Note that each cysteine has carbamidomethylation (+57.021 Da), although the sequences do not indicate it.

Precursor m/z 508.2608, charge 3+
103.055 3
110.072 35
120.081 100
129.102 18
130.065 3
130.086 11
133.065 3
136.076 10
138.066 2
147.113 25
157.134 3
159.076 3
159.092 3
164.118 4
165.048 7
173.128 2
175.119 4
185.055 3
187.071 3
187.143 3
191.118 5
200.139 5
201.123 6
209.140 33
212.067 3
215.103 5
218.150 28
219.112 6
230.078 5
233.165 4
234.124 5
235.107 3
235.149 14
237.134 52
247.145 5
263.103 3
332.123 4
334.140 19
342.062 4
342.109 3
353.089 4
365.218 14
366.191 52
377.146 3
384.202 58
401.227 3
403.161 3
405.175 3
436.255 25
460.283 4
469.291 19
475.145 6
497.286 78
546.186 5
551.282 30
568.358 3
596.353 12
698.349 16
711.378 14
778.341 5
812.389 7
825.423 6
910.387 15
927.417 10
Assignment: HVFIVDNFDAFAK (99%)
Modified residues: none; Chemical formula: C73H103N17O19; Mass error: -0.7 ppm; Backbone bonds with an ion: 11 of 12; From protein: Collagen alpha-1(XII) chain (col12a1a, A0AB32TBL0); Position in protein: 2480-2492
Assignments:
120.081 immonium F
497.286 b4
384.202 b3
237.134 b2
366.191 b3-H2O
110.072 immonium H
209.140 a2
551.282 y5
218.150 y2
436.255 y4
147.113 y1
469.291 a4
334.140 internal-FDA
129.102 y1-H2O
698.349 y6
910.387 y8-NH3
711.378 b6
365.218 y3
596.353 b5
130.086 y1-NH3
927.417 y8
812.389 y7
219.112 internal-AF
201.123 y2-NH3
825.423 b7
247.145 internal-VF
191.118 internal-AF-CO
230.078 internal-DN
215.103 internal-VD
200.139 y2-H2O
263.103 internal-FD
405.175 internal-DAFA
187.071 internal-DA
235.107 internal-FD-CO
159.076 internal-DA-CO
568.358 a5
377.146 internal-DNF

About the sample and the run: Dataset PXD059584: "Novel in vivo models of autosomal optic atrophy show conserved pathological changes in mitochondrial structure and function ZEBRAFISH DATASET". Sample: Danio rerio. Conditions of this sample: material: larval heads. Cleaved with trypsin. Acquisition instrument: Q Exactive. The software merged each recognised isotope cluster into one peak at charge 1.